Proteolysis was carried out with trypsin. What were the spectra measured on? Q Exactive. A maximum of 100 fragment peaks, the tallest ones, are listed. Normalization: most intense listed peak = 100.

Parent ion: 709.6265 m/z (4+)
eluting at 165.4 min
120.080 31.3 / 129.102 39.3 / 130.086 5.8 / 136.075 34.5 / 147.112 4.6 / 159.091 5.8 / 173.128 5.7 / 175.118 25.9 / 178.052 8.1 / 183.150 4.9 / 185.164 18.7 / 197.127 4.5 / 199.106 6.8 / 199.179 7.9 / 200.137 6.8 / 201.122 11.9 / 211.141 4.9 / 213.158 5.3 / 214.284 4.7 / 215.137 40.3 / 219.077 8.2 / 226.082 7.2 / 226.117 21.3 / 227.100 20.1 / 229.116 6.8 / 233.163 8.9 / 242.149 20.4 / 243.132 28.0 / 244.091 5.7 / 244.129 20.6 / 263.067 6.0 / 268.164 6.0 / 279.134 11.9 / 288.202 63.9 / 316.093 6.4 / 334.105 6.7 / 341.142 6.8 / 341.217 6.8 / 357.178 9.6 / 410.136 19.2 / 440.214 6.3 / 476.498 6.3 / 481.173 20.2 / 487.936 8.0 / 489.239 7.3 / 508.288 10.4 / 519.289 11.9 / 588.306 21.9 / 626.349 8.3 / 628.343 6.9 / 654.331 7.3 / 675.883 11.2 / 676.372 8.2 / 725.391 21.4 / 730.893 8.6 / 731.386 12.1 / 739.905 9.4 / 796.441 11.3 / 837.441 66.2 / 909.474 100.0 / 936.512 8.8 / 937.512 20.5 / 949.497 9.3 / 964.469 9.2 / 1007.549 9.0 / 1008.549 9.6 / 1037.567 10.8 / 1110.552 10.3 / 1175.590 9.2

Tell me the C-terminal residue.
Arginine, symbol R.

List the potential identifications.
IENMEDKATLVLQVVDKPSPPQDLR
ID confidence: 99%

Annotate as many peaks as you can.
175.118 -> y1; 215.137 -> a2; 243.132 -> b2; 288.202 -> y2; 341.142 -> int(PQD); 341.217 -> int(VLQ); 357.178 -> b3; 519.289 -> y9++; 626.349 -> y11++; 628.343 -> y5; 675.883 -> y12++; 725.391 -> y6; 730.893 -> y13-H2O++; 731.386 -> y13-NH3++; 739.905 -> y13++; 796.441 -> y14++; 909.474 -> y8; 1037.567 -> y9